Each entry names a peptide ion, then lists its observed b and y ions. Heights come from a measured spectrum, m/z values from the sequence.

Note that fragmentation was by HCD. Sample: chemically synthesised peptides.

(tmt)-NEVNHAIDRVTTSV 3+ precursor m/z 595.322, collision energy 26
118.086 / 10% "y1" | 205.118 / 24% "y2" | 412.217 / 100% "b5++"
447.735 / 86% "b6++" | 473.256 / 14% "b2" | 504.277 / 14% "b7++"
549.799 / 19% "y10++" | 561.791 / 5% "b8++" | 572.324 / 14% "b3"
662.383 / 10% "y6" | 686.367 / 52% "b4" | 689.375 / 5% "b10++"
739.899 / 10% "b11++" | 777.410 / 19% "y7" | 790.423 / 14% "b12++"
833.939 / 14% "b13++" | 890.494 / 67% "y8" | 961.531 / 38% "y9"

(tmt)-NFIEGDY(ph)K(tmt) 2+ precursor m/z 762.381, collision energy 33
344.213 / 74% "b1" | 376.276 / 24% "y1" | 491.282 / 85% "b2"
604.366 / 78% "b3" | 619.305 / 100% "y2" | 733.408 / 83% "b4"
734.332 / 7% "y3" | 790.430 / 7% "b5" | 791.354 / 87% "y4"
905.457 / 74% "b6" | 920.396 / 32% "y5" | 1033.480 / 26% "y6"
1148.486 / 7% "b7" | 1180.549 / 23% "y7"

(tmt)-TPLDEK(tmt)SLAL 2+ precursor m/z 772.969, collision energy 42
132.102 / 1% "y1" | 203.139 / 2% "y2" | 331.218 / 100% "b1"
428.271 / 1% "b2" | 541.355 / 6% "b3" | 571.845 / 5% "b6++"
615.361 / 12% "b7++" | 656.382 / 26% "b4" | 671.903 / 5% "b8++"
707.421 / 2% "b9++" | 760.513 / 8% "y5" | 785.424 / 7% "b5"
889.556 / 11% "y6" | 1004.583 / 5% "y7" | 1117.667 / 2% "y8"
1214.719 / 13% "y9"

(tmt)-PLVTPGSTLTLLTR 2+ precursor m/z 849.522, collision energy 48
175.119 / 53% "y1" | 276.167 / 11% "y2" | 327.223 / 11% "b1"
389.251 / 8% "y3" | 440.307 / 100% "b2" | 502.335 / 7% "y4"
539.375 / 47% "b3" | 580.338 / 1% "y11++" | 603.382 / 4% "y5"
640.423 / 36% "b4" | 716.466 / 4% "y6" | 794.497 / 5% "b6"
817.514 / 1% "y7" | 881.529 / 5% "b7" | 904.546 / 1% "y8"
961.568 / 2% "y9" | 982.577 / 5% "b8" | 1058.620 / 7% "y10"
1159.668 / 2% "y11" | 1258.737 / 1% "y12"

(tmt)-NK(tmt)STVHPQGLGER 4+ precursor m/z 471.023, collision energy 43
175.119 / 80% "y1" | 304.162 / 5% "y2" | 361.183 / 23% "y3"
378.704 / 20% "y7++" | 394.755 / 8% "b3++" | 445.279 / 73% "b4++"
469.942 / 6% "b9+++" | 474.267 / 15% "y4" | 494.813 / 35% "b5++"
531.289 / 100% "y5" | 563.343 / 35% "b6++" | 659.347 / 69% "y6"
756.400 / 36% "y7" | 889.551 / 6% "b4"

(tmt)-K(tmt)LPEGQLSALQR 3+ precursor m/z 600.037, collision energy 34
175.119 / 80% "y1" | 294.218 / 80% "b1++" | 350.760 / 100% "b2++"
463.807 / 80% "b4++" | 492.318 / 20% "b5++" | 556.347 / 100% "b6++"
574.331 / 40% "y5" | 587.428 / 20% "b1" | 612.889 / 60% "b7++"
656.405 / 80% "b8++" | 687.415 / 20% "y6" | 691.924 / 80% "b9++"
748.466 / 40% "b10++" | 812.495 / 20% "b11++" | 872.495 / 40% "y8"
1098.590 / 60% "y10"

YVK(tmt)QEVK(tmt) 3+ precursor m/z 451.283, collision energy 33
238.176 / 2% "y2++" | 263.139 / 11% "b2" | 310.702 / 5% "b3++"
376.276 / 44% "y1" | 439.253 / 3% "b5++" | 475.344 / 50% "y2"
545.355 / 100% "y5++" | 594.889 / 8% "y6++" | 604.387 / 19% "y3"
620.397 / 15% "b3" | 732.445 / 8% "y4"

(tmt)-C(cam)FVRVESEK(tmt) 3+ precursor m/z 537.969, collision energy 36
376.276 / 75% "y1" | 390.201 / 38% "b1" | 396.723 / 50% "b4++"
510.779 / 38% "b6++" | 592.350 / 100% "y3" | 611.853 / 25% "y8++"
618.816 / 12% "b8++" | 636.338 / 38% "b3" | 721.393 / 62% "y4"
820.461 / 50% "y5"